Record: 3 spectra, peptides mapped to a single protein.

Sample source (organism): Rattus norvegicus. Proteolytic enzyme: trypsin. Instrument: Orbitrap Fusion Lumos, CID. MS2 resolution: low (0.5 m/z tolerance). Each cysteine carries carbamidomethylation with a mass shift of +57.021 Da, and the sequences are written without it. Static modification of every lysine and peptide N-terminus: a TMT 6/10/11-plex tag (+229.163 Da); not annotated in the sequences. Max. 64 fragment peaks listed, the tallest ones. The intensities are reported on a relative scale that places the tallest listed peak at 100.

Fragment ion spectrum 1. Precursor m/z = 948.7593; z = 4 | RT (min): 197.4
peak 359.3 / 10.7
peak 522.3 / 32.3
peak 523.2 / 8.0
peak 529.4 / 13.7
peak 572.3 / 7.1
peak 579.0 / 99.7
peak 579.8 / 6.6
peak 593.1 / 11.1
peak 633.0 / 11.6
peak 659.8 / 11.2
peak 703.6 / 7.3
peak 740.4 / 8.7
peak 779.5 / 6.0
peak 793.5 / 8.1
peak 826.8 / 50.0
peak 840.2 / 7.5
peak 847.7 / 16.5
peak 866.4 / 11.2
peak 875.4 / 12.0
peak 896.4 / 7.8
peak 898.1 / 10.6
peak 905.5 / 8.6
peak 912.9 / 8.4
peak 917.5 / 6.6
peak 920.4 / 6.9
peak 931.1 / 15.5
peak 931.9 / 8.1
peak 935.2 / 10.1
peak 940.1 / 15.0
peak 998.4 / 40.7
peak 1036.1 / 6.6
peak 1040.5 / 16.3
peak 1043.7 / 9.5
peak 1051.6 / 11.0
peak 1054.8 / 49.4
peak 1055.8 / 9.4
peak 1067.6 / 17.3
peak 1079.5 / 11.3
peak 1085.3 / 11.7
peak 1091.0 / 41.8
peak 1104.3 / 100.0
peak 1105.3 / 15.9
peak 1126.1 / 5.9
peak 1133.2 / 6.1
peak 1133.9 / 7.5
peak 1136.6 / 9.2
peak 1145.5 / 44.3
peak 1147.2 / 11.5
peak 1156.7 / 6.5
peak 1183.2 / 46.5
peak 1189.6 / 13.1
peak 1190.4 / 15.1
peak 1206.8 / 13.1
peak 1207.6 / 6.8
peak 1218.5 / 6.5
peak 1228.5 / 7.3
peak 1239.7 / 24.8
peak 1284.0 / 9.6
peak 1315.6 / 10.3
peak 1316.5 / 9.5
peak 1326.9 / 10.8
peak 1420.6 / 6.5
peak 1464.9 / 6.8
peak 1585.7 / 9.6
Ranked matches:
1. AALSAGKVPPETIDSVIVGNVM(+15.99)QSSSDAAYLAR (confident, 99%)
Peaks accounted for: 359.3 -> y3 | 522.3 -> y4 | 593.1 -> y5 | 779.5 -> y7 | 866.4 -> y8 | 1040.5 -> y10 | 1315.6 -> y12 | 1585.7 -> y15 | 793.5 -> y15++ | 572.3 -> b4 | 529.4 -> b7++ | 1156.7 -> b8 | 579.0 -> b8++ | 740.4 -> b11++ | 847.7 -> b13++ | 905.5 -> b14++ | 998.4 -> b16++ | 1054.8 -> b17++ | 1104.3 -> b18++ | 1189.6 -> b20++ | 1239.7 -> b21++ | 1420.6 -> b24++ | 523.2 -> y4 isotope | 1316.5 -> y12 isotope

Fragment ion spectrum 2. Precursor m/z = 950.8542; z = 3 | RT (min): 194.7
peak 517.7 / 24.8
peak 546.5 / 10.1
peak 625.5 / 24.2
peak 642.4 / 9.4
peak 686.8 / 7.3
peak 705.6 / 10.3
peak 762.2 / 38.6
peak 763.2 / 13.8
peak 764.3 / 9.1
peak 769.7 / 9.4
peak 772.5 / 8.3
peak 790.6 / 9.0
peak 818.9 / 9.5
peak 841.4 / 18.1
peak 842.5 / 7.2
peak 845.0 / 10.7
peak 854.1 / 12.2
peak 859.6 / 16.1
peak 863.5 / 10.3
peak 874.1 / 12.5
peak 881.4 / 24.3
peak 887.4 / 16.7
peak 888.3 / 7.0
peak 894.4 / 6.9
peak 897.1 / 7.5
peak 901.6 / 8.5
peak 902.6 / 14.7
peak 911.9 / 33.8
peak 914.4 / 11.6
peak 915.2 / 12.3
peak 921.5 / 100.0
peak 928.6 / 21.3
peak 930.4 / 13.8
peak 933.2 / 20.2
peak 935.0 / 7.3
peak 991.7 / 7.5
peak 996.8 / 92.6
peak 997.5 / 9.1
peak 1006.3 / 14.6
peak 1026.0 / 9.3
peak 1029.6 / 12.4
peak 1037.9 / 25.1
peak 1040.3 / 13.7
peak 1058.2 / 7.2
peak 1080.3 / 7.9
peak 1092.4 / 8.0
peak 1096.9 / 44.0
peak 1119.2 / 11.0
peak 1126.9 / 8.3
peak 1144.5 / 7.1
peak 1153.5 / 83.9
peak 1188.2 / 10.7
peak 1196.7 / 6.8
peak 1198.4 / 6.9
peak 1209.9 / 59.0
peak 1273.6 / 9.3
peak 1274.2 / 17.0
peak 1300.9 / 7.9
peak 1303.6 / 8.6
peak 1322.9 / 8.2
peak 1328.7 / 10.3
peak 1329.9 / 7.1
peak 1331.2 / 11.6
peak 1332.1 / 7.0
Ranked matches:
1. GGKYAVGSACIGGGQGISLIIQNTA (confident, 99%)
Peaks accounted for: 772.5 -> y7 | 859.6 -> y8 | 1029.6 -> y10 | 1328.7 -> y14 | 517.7 -> b6++ | 625.5 -> b9++ | 705.6 -> b10++ | 762.2 -> b11++ | 790.6 -> b12++ | 818.9 -> b13++ | 911.9 -> b15++ | 996.8 -> b17++ | 1040.3 -> b18++ | 1096.9 -> b19++ | 1153.5 -> b20++ | 1209.9 -> b21++ | 1331.2 -> b23++ | 642.4 -> y6-NH3 | 841.4 -> y8-H2O | 1196.7 -> y12-H2O | 902.6 -> b15-H2O++ | 546.5 -> y5 or b7++ | 1329.9 -> y14 isotope

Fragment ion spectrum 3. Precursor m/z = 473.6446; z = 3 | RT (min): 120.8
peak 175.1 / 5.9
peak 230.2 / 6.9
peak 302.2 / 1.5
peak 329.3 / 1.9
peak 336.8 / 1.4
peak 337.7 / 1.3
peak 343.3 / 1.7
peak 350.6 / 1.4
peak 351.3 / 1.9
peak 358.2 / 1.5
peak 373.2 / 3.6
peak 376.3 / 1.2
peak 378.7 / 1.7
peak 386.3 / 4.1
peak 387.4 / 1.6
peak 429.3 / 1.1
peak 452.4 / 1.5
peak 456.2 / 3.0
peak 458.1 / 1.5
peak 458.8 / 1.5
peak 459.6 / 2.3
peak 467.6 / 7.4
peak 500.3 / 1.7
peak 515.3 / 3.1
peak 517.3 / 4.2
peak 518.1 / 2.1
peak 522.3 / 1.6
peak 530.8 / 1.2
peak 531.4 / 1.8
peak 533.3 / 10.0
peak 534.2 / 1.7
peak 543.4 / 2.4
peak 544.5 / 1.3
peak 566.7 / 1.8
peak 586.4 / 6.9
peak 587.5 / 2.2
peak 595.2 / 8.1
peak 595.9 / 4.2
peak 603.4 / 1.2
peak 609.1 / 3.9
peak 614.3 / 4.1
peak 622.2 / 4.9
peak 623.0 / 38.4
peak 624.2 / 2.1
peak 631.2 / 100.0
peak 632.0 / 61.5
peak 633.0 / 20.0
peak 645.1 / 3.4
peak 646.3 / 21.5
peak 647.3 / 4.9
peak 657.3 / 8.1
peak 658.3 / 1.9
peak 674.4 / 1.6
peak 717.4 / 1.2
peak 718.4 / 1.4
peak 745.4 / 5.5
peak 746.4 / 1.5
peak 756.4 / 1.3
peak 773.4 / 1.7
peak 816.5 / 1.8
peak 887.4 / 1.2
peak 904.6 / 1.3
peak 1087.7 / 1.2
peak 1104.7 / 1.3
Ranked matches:
1. GVFIVAAKR (confident, 99%)
Peaks accounted for: 175.1 -> y1 | 517.3 -> y7++ | 386.3 -> b2 | 533.3 -> b3 | 646.3 -> b4 | 745.4 -> b5 | 373.2 -> b5++ | 623.0 -> b8++ | 586.4 -> y3-NH3 | 657.3 -> y4-NH3 | 467.6 -> parent-H2O+++ | 534.2 -> b3 isotope | 587.5 -> y3-NH3 isotope | 647.3 -> b4 isotope | 658.3 -> y4-NH3 isotope | 746.4 -> b5 isotope

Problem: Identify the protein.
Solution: 3-ketoacyl-CoA thiolase, mitochondrial (Acaa2, P13437).

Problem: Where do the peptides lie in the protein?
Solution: GVFIVAAKR (6-14), AALSAGKVPPETIDSVIVGNVMQSSSDAAYLAR (39-71), GGKYAVGSACIGGGQGISLIIQNTA (373-397).

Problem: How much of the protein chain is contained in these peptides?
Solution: 67 of the 397 residues, or 17%.